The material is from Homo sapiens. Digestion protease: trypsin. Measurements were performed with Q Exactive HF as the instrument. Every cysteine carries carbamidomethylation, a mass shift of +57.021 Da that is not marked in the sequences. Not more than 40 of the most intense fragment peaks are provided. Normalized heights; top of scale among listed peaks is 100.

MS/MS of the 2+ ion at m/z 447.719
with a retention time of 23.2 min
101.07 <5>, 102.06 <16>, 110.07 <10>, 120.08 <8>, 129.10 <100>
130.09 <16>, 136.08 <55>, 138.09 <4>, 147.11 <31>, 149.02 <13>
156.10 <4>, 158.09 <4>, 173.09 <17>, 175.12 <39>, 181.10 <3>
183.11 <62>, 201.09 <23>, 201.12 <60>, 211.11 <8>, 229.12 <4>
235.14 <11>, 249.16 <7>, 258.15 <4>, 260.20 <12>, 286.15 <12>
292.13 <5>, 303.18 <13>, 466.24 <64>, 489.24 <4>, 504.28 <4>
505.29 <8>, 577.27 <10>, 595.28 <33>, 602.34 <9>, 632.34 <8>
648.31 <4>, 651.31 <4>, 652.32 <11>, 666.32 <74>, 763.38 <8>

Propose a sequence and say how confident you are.
EVAEYQR (99%)

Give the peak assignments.
m/z 666.32: y5
m/z 466.24: y3
m/z 201.12: a2
m/z 136.08: immonium Y
m/z 175.12: y1
m/z 595.28: y4
m/z 201.09: int(AE)
m/z 173.09: int(AE-CO)
m/z 102.06: a1
m/z 303.18: y2
m/z 286.15: y2-NH3
m/z 577.27: y4-H2O
m/z 211.11: b2-H2O
m/z 292.13: int(YQ)
m/z 101.07: immonium Q
m/z 229.12: b2
m/z 158.09: y1-NH3
m/z 648.31: y5-H2O

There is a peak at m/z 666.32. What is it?
Ion y5 is the peak at m/z 666.32: the last 5 residues (AEYQR), charge 1+.

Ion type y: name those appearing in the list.
y1, y2, y3, y4 and y5.

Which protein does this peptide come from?
Pleckstrin homology-like domain family B member 2 (PHLDB2, Q86SQ0), residues 750 to 756.

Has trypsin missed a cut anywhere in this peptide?
It has none.